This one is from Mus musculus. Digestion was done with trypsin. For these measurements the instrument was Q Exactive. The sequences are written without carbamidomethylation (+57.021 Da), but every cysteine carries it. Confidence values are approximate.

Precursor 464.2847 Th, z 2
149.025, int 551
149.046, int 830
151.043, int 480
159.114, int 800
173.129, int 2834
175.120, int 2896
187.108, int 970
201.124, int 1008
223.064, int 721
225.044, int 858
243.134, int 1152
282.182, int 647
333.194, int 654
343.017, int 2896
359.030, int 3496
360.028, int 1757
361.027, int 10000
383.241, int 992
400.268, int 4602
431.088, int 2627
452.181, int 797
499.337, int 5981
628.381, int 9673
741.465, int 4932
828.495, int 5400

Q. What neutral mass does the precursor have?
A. Neutral mass = 2 × (m/z − 1.00728) = 926.555 Da.

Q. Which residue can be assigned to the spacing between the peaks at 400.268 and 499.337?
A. The peaks are 99.069 apart, matching valine (V) with residue mass 99.068.

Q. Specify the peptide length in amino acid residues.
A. Length: 8 residues.

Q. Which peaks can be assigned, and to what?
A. 159.11 [a2] | 173.13 [internal SI-28] | 175.12 [y1] | 187.11 [b2] | 201.12 [internal SI] | 243.13 [internal IE] | 282.18 [b3-18] | 383.24 [y3-17] | 400.27 [y3] | 499.34 [y4] | 628.38 [y5] | 741.47 [y6] | 828.50 [y7]

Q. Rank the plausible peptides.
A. VSIEVPKR
Confidence: 99%

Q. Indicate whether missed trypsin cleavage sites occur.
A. 1 altogether: after K7.

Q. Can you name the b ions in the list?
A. b2.

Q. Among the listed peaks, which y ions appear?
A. y1, y3, y4, y5, y6 and y7.

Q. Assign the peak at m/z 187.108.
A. The peak at m/z 187.108 belongs to b2, i.e. the first 2 residues (VS), charge 1+.